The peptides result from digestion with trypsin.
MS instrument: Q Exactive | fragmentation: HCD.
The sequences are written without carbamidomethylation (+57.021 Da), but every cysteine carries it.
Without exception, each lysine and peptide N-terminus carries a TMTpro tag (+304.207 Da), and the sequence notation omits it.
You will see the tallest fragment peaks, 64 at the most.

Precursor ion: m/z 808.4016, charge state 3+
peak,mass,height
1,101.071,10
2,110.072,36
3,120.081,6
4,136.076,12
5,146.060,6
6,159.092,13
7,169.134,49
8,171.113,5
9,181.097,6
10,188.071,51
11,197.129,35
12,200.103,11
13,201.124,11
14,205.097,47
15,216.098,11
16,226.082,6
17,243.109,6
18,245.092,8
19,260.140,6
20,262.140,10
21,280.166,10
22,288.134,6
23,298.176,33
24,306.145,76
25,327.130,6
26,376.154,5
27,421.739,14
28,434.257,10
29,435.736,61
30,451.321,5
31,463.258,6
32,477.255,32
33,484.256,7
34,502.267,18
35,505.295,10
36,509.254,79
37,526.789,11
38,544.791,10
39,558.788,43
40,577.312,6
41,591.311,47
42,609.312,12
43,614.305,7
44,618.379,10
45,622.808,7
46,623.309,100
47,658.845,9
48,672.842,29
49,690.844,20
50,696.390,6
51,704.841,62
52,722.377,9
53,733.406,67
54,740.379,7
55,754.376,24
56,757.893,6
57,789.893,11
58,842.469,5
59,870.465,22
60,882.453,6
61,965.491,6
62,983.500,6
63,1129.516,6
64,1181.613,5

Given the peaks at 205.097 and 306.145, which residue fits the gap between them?
The two peaks differ by 101.048; this matches threonine (T), residue mass 101.048.

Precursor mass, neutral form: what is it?
2422.183 Da, which is the difference m/z − 1.00728 multiplied by 3.

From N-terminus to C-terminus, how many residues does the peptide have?
18 residues long.

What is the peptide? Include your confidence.
EALDHM[Oxidation]VEYVAQNTPVTW
Certainty: high
Competing matches: nothing close

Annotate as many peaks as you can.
{"101.071": "imm(Q)", "110.072": "imm(H)", "136.076": "imm(Y)", "159.092": "imm(W)", "169.134": "int. PV-28", "171.113": "int. VA", "197.129": "int. PV", "200.103": "int. AQ", "201.124": "int. VT", "205.097": "y1", "216.098": "int. NT", "243.109": "int. QN", "280.166": "int. TPV-18", "288.134": "y2-18", "298.176": "int. TPV", "306.145": "y2", "376.154": "int. M[Oxidation]VE", "434.257": "b1", "435.736": "b5(2+)", "484.256": "y4-18", "502.267": "y4", "505.295": "b2", "509.254": "b6(2+)", "558.788": "b7(2+)", "614.305": "b8-18(2+)", "618.379": "b3", "623.309": "b8(2+)", "704.841": "b9(2+)", "733.406": "b4", "754.376": "b10(2+)", "789.893": "b11(2+)", "842.469": "a5", "870.465": "b5", "1181.613": "b8-64"}

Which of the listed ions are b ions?
b1, b2, b3, b4, b5, b6, b7, b8, b9, b10 and b11.

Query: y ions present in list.
y1, y2 and y4.